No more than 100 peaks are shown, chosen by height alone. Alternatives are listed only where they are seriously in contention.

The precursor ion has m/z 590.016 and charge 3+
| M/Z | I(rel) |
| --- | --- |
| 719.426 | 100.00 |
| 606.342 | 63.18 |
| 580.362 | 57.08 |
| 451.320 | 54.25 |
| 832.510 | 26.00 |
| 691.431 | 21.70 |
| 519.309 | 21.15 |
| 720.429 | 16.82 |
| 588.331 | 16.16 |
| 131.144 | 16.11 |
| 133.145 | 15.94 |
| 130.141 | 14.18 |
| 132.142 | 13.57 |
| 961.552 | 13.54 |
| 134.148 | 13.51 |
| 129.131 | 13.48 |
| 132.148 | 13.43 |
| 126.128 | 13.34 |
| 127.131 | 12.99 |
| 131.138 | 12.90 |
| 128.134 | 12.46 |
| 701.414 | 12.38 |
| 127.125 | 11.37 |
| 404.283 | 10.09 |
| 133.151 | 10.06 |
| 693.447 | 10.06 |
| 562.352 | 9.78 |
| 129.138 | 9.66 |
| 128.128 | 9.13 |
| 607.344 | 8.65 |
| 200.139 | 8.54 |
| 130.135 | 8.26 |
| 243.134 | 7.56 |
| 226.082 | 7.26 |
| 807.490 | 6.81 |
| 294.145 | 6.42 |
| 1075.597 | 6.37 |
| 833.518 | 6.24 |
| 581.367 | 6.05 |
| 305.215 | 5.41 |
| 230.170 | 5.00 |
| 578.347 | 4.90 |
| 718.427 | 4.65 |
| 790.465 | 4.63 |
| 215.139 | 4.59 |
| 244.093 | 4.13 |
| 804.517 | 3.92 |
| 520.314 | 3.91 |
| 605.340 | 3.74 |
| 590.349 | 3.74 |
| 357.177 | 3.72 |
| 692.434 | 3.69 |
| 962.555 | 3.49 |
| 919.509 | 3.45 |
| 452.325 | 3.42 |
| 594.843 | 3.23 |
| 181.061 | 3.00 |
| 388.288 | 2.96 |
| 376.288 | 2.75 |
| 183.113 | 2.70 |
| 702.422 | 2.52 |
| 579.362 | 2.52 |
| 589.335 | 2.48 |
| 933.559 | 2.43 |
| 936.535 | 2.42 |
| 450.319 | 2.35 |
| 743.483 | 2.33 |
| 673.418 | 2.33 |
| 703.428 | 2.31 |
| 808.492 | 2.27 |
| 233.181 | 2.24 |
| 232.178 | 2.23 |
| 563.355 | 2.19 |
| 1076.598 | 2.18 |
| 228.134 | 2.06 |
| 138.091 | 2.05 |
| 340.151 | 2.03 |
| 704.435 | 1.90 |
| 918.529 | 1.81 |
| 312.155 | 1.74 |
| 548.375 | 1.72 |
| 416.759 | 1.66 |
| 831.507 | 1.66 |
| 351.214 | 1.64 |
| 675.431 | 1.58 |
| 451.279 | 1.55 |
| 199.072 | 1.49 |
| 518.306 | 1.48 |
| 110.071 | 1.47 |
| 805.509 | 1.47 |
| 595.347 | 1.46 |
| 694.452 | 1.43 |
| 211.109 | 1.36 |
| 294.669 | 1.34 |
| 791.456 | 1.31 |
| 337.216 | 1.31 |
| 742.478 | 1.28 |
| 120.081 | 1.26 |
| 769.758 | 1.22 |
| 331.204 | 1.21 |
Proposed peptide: (+304.21)-VDSLLENLEK(+304.21) (99%)
PTMs: a TMTpro tag on the N-terminus and a TMTpro tag on K10 | Chemical formula: C66[13C]14H136N14[15N]4O25 | Calculated mass: 1767.0275 Da | Bond coverage: 9 of 9 | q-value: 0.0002 | Precursor neutral mass: 1767.026 Da
Fragment ions: 451.32: y1 | 580.36: y2 | 693.45: y3 | 807.49: y4 | 936.54: y5 | 404.28: b1 | 519.31: b2 | 606.34: b3 | 719.43: b4 | 832.51: b5 | 961.55: b6 | 1075.60: b7 | 562.35: y2-H2O | 675.43: y3-H2O | 790.47: y4-NH3 | 918.53: y5-H2O | 919.51: y5-NH3 | 588.33: b3-H2O | 701.41: b4-H2O | 376.29: a1 | 578.35: a3 | 691.43: a4 | 804.52: a5 | 933.56: a6 | 200.14: internal NL-CO | 215.14: internal LE-CO | 226.08: internal EN-H2O | 228.13: internal NL | 243.13: internal LE | 244.09: internal EN | 357.18: internal LEN | 305.22: tag ion | 126.13: tag reporter | 127.13: tag reporter | 127.13: tag reporter | 128.13: tag reporter | 128.13: tag reporter | 129.13: tag reporter | 129.14: tag reporter | 130.14: tag reporter | 130.14: tag reporter | 131.14: tag reporter | 131.14: tag reporter | 132.14: tag reporter | 132.15: tag reporter | 133.15: tag reporter | 133.15: tag reporter | 134.15: tag reporter | 452.33: y1 M+1 | 520.31: b2 M+1 | 563.36: y2-H2O M+1 | 581.37: y2 M+1 | 589.34: b3-H2O M+1 | 607.34: b3 M+1 | 692.43: a4 M+1 | 694.45: y3 M+1 | 702.42: b4-H2O M+1 | 703.43: b4-H2O M+2 | 704.44: b4-H2O M+3 | 720.43: b4 M+1 | 808.49: y4 M+1 | 833.52: b5 M+1 | 962.56: b6 M+1 | 1076.60: b7 M+1

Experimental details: Biological source: Homo sapiens. Protein cleavage by trypsin. Fragmentation: HCD; instrument: Orbitrap Exploris 480.